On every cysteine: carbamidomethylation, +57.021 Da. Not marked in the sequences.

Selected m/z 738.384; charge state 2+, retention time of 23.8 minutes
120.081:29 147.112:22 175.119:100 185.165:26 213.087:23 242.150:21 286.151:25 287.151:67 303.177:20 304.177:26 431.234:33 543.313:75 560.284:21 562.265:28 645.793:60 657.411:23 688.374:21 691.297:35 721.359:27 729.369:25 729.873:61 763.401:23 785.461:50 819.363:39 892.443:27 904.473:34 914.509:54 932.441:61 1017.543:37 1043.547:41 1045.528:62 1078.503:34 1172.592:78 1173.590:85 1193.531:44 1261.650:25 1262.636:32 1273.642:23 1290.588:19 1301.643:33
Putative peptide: FREEEQLLQQR
P(correct): 99%
Modified residues: none | Explained intensity: 66% | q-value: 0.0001 | Species: Bos taurus
Fragment annotation:
| m/z | ion |
|---|---|
| 120.081 | imm F |
| 175.119 | y1 |
| 242.150 | internal-QL |
| 286.151 | y2-NH3 |
| 287.151 | b2-NH3 |
| 303.177 | y2 |
| 304.177 | b2 |
| 431.234 | y3 |
| 562.265 | b4 |
| 657.411 | y5 |
| 691.297 | b5 |
| 729.369 | p-H2O^2 |
| 729.873 | p-NH3^2 |
| 785.461 | y6 |
| 819.363 | b6 |
| 914.509 | y7 |
| 932.441 | b7 |
| 1017.543 | a8 |
| 1043.547 | y8 |
| 1045.528 | b8 |
| 1172.592 | y9 |
| 1173.590 | b9 |
| 1301.643 | b10 |
Another precursor seems to contribute: VSPDGEEGYPGELK (2+, m/z 738.85): y1 147.112, y5 543.313, y7 763.401, y8 892.443, y10 1078.503, y11 1193.531, y12 1290.588

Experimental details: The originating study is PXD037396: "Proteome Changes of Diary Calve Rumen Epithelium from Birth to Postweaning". Source species: Bos taurus. Experimental condition: strain: Holstein; material: rumen epithelium. Proteolytic enzyme: trypsin. Setup: Q Exactive HF, HCD.